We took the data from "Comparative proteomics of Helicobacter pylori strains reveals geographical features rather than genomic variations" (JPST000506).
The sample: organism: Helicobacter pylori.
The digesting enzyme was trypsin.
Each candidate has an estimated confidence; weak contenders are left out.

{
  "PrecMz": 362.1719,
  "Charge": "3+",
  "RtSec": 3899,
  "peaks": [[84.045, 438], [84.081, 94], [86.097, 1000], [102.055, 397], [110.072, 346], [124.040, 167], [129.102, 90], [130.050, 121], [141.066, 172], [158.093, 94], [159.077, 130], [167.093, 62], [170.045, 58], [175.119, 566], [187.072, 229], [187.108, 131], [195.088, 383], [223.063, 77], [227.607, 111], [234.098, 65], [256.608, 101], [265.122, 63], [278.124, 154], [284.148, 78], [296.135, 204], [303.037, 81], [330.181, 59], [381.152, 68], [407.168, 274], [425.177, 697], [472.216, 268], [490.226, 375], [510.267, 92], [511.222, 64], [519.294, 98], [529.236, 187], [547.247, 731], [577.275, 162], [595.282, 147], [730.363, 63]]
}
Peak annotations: imm(E-H2O) (84.045), imm(L/I) (86.097), imm(E) (102.055), imm(H) (110.072), y1-NH3+ (158.093), GE-CO internal (159.077), a2+ (167.093), y1+ (175.119), GE internal (187.072), b2+ (195.088), y5-H2O++ (265.122), b3-H2O+ (278.124), b3+ (296.135), b4-H2O+ (407.168), b4+ (425.177), y4-H2O+ (472.216), y4+ (490.226), y5-H2O+ (529.236), y5+ (547.247), b6-H2O+ (577.275), b6+ (595.282)
Possible sequences: {"GHTELGEGER": "near certain"}
Mods: none | Elemental formula: C43H69N15O18 | Monoisotopic mass: 1083.4945 Da | Precursor mass error: -0.6 ppm | Share of listed intensity explained: 79% | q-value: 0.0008